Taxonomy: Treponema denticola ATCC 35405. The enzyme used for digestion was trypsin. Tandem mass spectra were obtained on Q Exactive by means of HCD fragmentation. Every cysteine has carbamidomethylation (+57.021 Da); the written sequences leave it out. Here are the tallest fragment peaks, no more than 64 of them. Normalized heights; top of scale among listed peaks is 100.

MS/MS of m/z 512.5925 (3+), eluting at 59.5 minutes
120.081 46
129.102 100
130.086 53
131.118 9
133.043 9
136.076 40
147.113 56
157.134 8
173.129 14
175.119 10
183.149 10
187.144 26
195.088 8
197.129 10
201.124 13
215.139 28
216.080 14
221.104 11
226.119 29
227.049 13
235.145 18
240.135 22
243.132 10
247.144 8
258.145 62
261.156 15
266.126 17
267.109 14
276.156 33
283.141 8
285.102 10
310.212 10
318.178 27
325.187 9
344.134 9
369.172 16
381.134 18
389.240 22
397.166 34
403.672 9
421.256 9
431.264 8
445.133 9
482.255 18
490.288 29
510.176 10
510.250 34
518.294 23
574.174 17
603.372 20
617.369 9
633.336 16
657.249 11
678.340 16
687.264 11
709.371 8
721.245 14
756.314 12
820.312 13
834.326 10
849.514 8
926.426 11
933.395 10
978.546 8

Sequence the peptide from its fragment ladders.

The precursor sits at m/z 512.5925 with charge 3+, so the neutral mass is 1534.756 Da.

y series read C-terminus first; origin at water plus a proton (19.018):
y1 147.113: +128.095 = K
y2 276.156: +129.043 = E
y3 389.240: +113.084 = L/I
y4 490.288: +101.048 = T
y5 603.372: +113.084 = L/I
y7 849.514: +246.142 = tentatively F + V, order unknown
y8 978.546: +129.032 = E
MH+ minus the last y ion: 557.22 = a gap (residues unknown)

Reading the b ions from the N-terminus, with a proton (1.007) as the start:
b ion 687.264: +686.257 = a gap (residues unknown)
b ion 834.326: +147.062 = F
b ion 933.395: +99.069 = V

That gives <557.22>EFVLTLEK; these steps do not settle the rest. Mass does not tell L from I, so L stands for either.

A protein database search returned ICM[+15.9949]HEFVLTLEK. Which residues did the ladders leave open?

557.22: IC[+57.0215]M[+15.9949]H, 557.209 by calculation
Calculated mass 1534.752 Da; observed 1534.756 Da.

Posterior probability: 99%
Fragment matches: [(147.11, "y(1)"), (276.16, "y(2)"), (389.24, "y(3)"), (490.29, "y(4)"), (603.37, "y(5)"), (849.51, "y(7)"), (978.55, "y(8)"), (687.26, "b(5)"), (344.13, "b(5)^2+"), (834.33, "b(6)"), (933.40, "b(7)"), (129.10, "y(1)-18"), (130.09, "y(1)-17"), (258.15, "y(2)-18"), (445.13, "int CM[+15.9949]H"), (574.17, "int CM[+15.9949]HE"), (120.08, "imm. F"), (133.04, "imm. C(cam)")]